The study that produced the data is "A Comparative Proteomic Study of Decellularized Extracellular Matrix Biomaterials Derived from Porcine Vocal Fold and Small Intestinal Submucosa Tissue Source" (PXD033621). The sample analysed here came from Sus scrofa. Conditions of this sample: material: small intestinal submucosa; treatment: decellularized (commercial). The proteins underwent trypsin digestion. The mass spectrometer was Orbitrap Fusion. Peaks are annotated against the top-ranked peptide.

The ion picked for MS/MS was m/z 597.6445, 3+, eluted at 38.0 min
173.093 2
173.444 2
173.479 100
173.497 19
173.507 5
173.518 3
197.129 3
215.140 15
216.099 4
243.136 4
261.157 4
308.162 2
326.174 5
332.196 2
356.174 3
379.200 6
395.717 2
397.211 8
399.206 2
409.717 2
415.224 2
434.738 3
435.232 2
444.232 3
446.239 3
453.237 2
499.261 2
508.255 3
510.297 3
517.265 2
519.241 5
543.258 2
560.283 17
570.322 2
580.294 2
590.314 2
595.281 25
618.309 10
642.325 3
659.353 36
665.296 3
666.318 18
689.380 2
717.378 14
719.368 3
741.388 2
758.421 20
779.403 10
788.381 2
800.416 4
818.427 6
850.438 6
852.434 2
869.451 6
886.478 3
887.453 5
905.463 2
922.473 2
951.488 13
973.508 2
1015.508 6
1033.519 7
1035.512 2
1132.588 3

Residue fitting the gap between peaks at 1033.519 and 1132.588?
It works out to 99.069, which fits valine (V) (residue mass 99.068).

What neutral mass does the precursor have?
1789.912 Da, i.e. (m/z − 1.00728) × 3.

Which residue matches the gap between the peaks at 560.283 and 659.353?
Spacing 99.070 -> valine (V), residue mass 99.068.

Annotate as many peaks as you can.
y2 at 261.157 | y3 at 332.196 | y4 at 446.239 | y5 at 560.283 | y6 at 659.353 | y7 at 758.421 | y8 at 886.478 | y9 at 973.508 | b3 at 356.174 | b4 at 519.241 | b5 at 618.309 | b6 at 717.378 | b7 at 818.427 | b7(2+) at 409.717 | b8 at 905.463 | b8(2+) at 453.237 | b9 at 1033.519 | b9(2+) at 517.265 | b10 at 1132.588 | y5-NH3 at 543.258 | y6-NH3 at 642.325 | y7-NH3 at 741.388 | y8-NH3 at 869.451 | y8-NH3(2+) at 435.232 | b7-H2O at 800.416 | b8-H2O at 887.453 | b8-H2O(2+) at 444.232 | b9-H2O at 1015.508 | b9-H2O(2+) at 508.255 | a5 at 590.314 | a6 at 689.380

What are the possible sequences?
FAHYVVTSQVVNNANK
Certainty: 0.99
Alternatives: nothing close

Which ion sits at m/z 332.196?
Assignment for m/z 332.196: y3, i.e. the last 3 residues (ANK), charge 1+.

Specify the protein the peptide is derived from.
Inter-alpha-trypsin inhibitor heavy chain H1 (A0A8D1NAS7), residues 58 to 73; number of other genes with the same peptide: 14.